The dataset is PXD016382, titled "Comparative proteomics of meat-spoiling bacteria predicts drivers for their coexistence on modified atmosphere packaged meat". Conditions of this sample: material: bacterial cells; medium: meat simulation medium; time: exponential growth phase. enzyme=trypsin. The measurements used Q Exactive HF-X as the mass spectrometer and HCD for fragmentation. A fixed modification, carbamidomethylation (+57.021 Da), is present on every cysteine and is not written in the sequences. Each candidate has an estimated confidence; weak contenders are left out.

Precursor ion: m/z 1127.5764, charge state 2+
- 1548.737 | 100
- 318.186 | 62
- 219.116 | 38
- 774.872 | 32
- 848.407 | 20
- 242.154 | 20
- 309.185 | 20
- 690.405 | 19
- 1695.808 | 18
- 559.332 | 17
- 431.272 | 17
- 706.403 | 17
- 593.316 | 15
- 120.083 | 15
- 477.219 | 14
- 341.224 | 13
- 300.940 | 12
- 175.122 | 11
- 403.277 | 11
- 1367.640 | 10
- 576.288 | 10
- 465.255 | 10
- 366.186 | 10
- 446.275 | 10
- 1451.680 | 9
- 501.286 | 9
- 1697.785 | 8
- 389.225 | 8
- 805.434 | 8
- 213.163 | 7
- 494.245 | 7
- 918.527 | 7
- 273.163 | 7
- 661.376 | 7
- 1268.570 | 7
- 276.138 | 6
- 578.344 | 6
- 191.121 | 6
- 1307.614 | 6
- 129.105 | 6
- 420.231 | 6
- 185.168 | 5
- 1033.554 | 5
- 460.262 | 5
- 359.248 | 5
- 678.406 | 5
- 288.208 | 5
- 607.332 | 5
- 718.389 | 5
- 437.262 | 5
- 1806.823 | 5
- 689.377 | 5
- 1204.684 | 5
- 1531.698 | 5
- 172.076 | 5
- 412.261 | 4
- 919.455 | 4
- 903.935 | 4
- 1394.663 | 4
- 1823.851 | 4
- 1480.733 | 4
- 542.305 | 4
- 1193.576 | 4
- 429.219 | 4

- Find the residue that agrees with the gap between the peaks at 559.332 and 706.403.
  Between the peaks lies a gap of 147.071, matching phenylalanine (F), for which the residue mass is 147.068.

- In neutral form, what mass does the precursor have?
  Multiplying (m/z − 1.00728) by 2 gives a neutral mass of 2253.138 Da.

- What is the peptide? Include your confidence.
  FAVIQFPGSNCDIDMLSAIR [highly likely]

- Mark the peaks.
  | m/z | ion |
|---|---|
| 120.08 | F immonium |
| 175.12 | y1 |
| 185.17 | int(VI-CO) |
| 191.12 | a2 |
| 213.16 | int(VI) |
| 219.12 | b2 |
| 242.15 | int(IQ) |
| 276.14 | int(QF) |
| 288.21 | y2 |
| 318.19 | b3 |
| 341.22 | int(VIQ) |
| 359.25 | y3 |
| 389.23 | int(IQF) |
| 403.28 | a4 |
| 412.26 | int(AVIQ) |
| 431.27 | b4 |
| 446.28 | y4 |
| 542.31 | b5-NH3 |
| 559.33 | b5 |
| 678.41 | a6 |
| 689.38 | b6-NH3 |
| 690.41 | y6 |
| 706.40 | b6 |
| 774.87 | y14++ |
| 805.43 | y7 |
| 848.41 | y15++ |
| 918.53 | y8 |
| 1033.55 | y9 |
| 1193.58 | y10 |
| 1394.66 | y12 |
| 1451.68 | y13 |
| 1531.70 | y14-NH3 |
| 1548.74 | y14 |
| 1695.81 | y15 |

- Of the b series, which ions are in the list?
  b2, b3, b4, b5 and b6.

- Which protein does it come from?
  Phosphoribosylformylglycinamidine synthase subunit PurQ (purQ, A0A1D2K011, Brochothrix thermosphacta), residues 3 to 22.